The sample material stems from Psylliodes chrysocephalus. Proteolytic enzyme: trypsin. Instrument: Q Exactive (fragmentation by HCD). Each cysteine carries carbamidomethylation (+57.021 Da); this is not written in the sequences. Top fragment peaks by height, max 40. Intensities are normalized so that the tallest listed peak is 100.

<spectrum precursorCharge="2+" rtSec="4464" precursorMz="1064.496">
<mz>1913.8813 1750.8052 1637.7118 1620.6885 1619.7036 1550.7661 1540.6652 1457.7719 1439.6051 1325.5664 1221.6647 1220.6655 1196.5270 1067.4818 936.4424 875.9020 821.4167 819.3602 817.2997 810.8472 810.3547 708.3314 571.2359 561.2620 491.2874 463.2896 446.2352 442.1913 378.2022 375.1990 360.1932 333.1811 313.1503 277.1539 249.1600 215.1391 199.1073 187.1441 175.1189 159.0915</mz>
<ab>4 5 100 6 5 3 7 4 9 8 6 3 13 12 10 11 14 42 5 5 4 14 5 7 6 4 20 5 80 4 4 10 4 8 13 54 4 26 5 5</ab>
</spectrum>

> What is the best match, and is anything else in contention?
1) TIYLPTNEEMDIFDAAER (0.99)

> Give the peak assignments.
175.1189 (y1); 375.1990 (y3); 446.2352 (y4); 561.2620 (y5); 708.3314 (y6); 821.4167 (y7); 936.4424 (y8); 1067.4818 (y9); 1196.5270 (y10); 1325.5664 (y11); 1439.6051 (y12); 1540.6652 (y13); 1637.7118 (y14); 819.3602 (y14²⁺); 1750.8052 (y15); 875.9020 (y15²⁺); 215.1391 (b2); 378.2022 (b3); 491.2874 (b4); 1619.7036 (y14-H2O); 1620.6885 (y14-NH3); 810.3547 (y14-H2O²⁺); 810.8472 (y14-NH3²⁺); 360.1932 (b3-H2O); 187.1441 (a2); 463.2896 (a4); 199.1073 (internal-PT); 249.1600 (internal-IY-CO); 277.1539 (internal-IY); 313.1503 (internal-PTN); 442.1913 (internal-PTNE); 571.2359 (internal-PTNEE)